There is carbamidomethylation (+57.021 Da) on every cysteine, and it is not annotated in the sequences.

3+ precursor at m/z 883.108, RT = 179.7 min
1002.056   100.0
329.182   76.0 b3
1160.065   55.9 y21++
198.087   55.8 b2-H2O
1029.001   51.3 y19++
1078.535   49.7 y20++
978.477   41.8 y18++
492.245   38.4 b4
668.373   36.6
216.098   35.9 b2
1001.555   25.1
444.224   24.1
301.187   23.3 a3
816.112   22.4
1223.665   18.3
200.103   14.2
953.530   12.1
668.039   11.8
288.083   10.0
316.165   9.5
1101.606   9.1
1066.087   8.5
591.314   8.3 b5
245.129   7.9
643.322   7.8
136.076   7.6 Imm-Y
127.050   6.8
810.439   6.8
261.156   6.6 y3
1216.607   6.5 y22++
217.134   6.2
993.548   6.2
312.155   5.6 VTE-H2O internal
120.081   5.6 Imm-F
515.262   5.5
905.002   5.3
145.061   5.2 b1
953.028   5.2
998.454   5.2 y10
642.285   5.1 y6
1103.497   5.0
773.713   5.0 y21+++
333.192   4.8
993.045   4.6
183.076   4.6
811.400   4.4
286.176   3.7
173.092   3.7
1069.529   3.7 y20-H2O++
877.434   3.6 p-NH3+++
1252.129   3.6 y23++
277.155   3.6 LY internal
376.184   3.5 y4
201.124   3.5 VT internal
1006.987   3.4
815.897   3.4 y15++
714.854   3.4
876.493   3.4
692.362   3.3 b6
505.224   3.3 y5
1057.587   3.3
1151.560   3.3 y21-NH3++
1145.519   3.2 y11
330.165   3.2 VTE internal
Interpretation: (carb)-TALYVTPLDRVTEFGGELHEDGGK
Probability correct: 99%
Could also be: -
PTMs: carbamylation on the N-terminus
Molecular formula: C116H179N31O40
Calculated mass: 2646.2926 Da
Bond coverage: 13 of 23
Protein's organism: Homo sapiens

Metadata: The sample was obtained from Homo sapiens. Sample details: material: cells; strain: 143B.TK- and its rho0 derivative (mixed); method: SILAC labelling, Q Exactive; silac mix: rho0 cells versus parental 143B.TK- cells. The protein sample was treated with trypsin for digestion. Spectra were acquired by HCD fragmentation.